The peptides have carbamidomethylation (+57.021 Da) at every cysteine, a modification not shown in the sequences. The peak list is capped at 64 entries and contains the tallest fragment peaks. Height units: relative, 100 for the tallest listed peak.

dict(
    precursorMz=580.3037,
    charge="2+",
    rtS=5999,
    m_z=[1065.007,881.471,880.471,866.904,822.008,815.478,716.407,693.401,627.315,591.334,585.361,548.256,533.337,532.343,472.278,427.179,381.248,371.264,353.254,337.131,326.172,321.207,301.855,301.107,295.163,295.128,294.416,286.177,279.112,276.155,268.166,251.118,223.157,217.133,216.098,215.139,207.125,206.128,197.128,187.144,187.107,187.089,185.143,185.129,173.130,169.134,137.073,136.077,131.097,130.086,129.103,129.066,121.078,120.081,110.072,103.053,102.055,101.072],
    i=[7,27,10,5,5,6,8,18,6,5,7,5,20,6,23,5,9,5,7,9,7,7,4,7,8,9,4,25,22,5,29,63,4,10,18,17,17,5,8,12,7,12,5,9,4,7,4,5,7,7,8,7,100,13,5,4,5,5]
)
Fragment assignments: 276.16 [y2 +EK] | 472.28 [y4 +PV] | 585.36 [y5 +I] | 716.41 [y6 +M] | 815.48 [y7 +V] | 216.10 [b2 +TN] | 129.10 [y1-H2O] | 130.09 [y1-NH3] | 427.18 [b4-NH3] | 102.06 [Imm-E]
First choice: TNEVMIPVEK
ID confidence: 90%
Also possible: none
Calculated monoisotopic mass: 1158.5955 Da
Protein match: SOUL heme-binding protein (LOC112277005, A9RNA0)
Observed mass: 1158.593 Da

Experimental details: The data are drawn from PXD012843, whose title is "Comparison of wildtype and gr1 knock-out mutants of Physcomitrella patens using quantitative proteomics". Organism(s): Physcomitrium patens. The peptides result from digestion with trypsin. Run on Q Exactive, fragmented with HCD.